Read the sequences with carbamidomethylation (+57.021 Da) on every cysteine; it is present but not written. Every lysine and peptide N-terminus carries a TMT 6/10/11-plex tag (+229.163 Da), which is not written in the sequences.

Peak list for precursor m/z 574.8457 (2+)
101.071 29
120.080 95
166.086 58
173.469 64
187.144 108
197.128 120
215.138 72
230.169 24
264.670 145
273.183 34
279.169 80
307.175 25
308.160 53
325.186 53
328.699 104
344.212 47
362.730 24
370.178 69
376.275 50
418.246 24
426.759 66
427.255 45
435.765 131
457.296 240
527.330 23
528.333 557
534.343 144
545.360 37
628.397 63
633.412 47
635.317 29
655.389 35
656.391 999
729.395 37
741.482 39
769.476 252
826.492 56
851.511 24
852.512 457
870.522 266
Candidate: NLAQITIF (prob. 99%)
Modified residues: only the fixed ones | Molecular formula: C51[13C]4H90N11[15N]O14 | Calculated mass: 1147.6804 Da | Precursor error: -3.1 ppm | Matched intensity: 73% | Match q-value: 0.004 | Protein's organism: Chaetomium thermophilum | Neutral mass: 1147.677 Da
Marked peaks:
101.071 29 imm. Q
120.080 95 imm. F
166.086 58 y1+
173.469 64 ?
187.144 108 internal IT-CO
197.128 120 internal IT-H2O
215.138 72 internal IT
230.169 24 tag ion
264.670 145 ?
273.183 34 ?
279.169 80 y2+
307.175 25 ?
308.160 53 ?
325.186 53 ?
328.699 104 ?
344.212 47 b1+
362.730 24 ?
370.178 69 ?
376.275 50 ?
418.246 24 ?
426.759 66 ?
427.255 45 ?
435.765 131 ?
457.296 240 b2+
527.330 23 ?
528.333 557 b3+
534.343 144 ?
545.360 37 ?
628.397 63 a4+
633.412 47 ?
635.317 29 ?
655.389 35 ?
656.391 999 b4+
729.395 37 ?
741.482 39 a5+
769.476 252 b5+
826.492 56 ?
851.511 24 ?
852.512 457 b6-H2O+
870.522 266 b6+

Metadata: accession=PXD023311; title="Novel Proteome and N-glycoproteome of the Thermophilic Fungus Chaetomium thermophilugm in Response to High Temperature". The biological material was derived from Thermochaetoides thermophila. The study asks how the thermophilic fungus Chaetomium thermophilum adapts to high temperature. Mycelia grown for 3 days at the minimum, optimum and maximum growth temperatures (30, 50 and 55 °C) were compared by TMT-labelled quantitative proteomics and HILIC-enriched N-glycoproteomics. Enzyme used for proteolysis: trypsin. Acquisition: HCD on Q Exactive Plus.